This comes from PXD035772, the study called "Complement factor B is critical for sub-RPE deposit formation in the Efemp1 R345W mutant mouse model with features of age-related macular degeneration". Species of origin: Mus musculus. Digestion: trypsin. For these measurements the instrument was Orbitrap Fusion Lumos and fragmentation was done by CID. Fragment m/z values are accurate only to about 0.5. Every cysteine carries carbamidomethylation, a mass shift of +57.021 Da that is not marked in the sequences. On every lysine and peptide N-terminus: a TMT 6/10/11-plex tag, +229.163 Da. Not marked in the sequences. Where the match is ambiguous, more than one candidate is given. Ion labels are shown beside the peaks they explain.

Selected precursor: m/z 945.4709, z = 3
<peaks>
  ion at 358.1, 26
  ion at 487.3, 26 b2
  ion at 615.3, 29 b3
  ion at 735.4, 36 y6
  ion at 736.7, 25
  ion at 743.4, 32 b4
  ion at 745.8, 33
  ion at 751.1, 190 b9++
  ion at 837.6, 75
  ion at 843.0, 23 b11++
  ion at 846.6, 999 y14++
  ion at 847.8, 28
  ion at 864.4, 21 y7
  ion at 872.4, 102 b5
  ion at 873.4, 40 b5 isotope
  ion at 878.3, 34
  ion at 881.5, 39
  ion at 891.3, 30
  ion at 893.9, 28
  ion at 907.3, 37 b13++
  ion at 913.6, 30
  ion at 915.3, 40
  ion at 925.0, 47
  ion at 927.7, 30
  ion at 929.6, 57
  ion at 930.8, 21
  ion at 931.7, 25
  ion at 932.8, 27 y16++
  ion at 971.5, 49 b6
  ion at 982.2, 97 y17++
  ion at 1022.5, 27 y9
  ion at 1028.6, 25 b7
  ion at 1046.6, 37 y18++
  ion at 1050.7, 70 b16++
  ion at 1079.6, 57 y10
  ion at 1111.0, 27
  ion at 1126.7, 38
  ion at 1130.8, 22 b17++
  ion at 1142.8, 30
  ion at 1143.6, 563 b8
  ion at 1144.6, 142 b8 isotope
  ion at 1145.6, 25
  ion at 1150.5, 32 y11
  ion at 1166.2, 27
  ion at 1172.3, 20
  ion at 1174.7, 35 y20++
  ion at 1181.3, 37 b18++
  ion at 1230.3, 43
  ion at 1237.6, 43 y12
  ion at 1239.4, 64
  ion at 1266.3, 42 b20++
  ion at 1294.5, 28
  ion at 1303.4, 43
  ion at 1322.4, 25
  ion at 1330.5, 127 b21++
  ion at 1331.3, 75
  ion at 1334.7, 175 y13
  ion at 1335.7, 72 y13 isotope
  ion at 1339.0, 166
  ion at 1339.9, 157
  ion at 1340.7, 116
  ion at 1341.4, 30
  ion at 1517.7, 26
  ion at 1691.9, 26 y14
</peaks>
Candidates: {"QEQQEVGDKPSAGASECTVAER": 0.99}
PTMs: only the fixed ones | Molecular formula: C110[13C]8H194N32[15N]2O44S | Monoisotopic mass: 2833.3918 Da | Precursor mass error: -0.3 ppm | Explained intensity: 68% | Cleavages seen: 18 of 21 | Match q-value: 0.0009 | From protein: Nesprin-2 (Syne2, Q6ZWQ0) | Protein positions: 4063-4084 | Precursor neutral mass: 2833.391 Da | Residues whose order the peaks leave open: Q1-E2, A14-S15, V19-A20